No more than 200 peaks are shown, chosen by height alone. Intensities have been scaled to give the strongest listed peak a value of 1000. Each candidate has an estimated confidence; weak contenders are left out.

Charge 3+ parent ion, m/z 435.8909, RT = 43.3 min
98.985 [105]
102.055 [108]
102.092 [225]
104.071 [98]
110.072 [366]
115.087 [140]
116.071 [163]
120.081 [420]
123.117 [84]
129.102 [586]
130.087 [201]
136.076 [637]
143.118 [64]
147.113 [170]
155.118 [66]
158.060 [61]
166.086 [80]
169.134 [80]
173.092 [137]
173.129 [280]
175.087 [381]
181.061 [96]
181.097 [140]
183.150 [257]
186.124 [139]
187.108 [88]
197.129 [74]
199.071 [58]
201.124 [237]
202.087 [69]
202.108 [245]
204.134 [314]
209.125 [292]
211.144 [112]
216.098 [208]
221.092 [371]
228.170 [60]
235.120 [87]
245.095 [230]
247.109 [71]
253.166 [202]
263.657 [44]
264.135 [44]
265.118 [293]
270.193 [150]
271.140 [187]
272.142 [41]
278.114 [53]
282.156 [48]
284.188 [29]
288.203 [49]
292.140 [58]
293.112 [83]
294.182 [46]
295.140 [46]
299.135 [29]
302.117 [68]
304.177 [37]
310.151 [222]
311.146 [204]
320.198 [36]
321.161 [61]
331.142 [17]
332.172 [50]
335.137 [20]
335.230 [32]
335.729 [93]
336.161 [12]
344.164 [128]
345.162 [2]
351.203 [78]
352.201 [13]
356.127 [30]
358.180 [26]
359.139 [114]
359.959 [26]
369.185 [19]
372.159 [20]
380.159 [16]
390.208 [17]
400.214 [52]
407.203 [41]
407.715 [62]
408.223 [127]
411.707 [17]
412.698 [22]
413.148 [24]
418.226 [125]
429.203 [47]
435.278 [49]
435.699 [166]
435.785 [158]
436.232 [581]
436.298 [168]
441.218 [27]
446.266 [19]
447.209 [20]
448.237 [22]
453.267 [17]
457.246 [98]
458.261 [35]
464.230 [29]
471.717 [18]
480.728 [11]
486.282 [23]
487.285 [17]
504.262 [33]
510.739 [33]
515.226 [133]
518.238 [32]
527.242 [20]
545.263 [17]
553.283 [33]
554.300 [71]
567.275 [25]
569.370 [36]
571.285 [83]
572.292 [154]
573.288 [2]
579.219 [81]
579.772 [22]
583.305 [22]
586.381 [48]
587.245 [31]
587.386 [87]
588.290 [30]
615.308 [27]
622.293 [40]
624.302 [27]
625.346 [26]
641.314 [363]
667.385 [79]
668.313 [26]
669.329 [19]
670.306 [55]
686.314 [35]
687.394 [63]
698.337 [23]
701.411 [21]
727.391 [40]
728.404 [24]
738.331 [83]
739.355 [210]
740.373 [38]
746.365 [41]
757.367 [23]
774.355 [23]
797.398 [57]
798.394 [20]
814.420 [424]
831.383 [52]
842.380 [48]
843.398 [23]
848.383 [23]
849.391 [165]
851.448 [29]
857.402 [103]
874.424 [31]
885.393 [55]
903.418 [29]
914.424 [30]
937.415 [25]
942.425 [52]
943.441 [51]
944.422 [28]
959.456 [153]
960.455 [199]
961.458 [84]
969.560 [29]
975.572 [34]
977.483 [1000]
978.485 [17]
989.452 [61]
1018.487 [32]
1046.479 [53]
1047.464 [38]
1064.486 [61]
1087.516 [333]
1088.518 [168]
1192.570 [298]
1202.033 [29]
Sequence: LSQYSRYGFGK
P(correct): 99%
Also possible: none in contention
Chemical formula: C60H88N16O17
Theoretical neutral mass: 1304.6513 Da
Error: -0.4 ppm
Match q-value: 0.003
From protein: Ameloblastin (AMBN, Q9NP70)
Species: Homo sapiens
Precursor neutral mass: 1304.651 Da
Annotation: 977.483 -> y8 | 136.076 -> imm Y | 129.102 -> y1-H2O | 814.420 -> y7 | 120.081 -> imm F | 204.134 -> y2 | 1192.570 -> y10 | 173.129 -> a2 | 201.124 -> b2 | 130.087 -> y1-NH3 | 960.455 -> y8-NH3 | 147.113 -> y1 | 186.124 -> y2-H2O | 408.223 -> y4 | 187.108 -> y2-NH3 | 961.458 -> y8-NH3 isotope | 571.285 -> y5 | 351.203 -> y3 | 407.715 -> y7^2 | 797.398 -> y7-NH3 | 407.203 -> int(YSR) | 727.391 -> y6 | 798.394 -> y7-NH3 isotope | 369.185 -> y9^3 | 978.485 -> y8 isotope | 480.728 -> y8-NH3^2

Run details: Derived from Homo sapiens. Recorded for this sample: material: tooth enamel (archaeological remains). Take into account that no protease digestion was applied to these peptides. Instrument used: Q Exactive.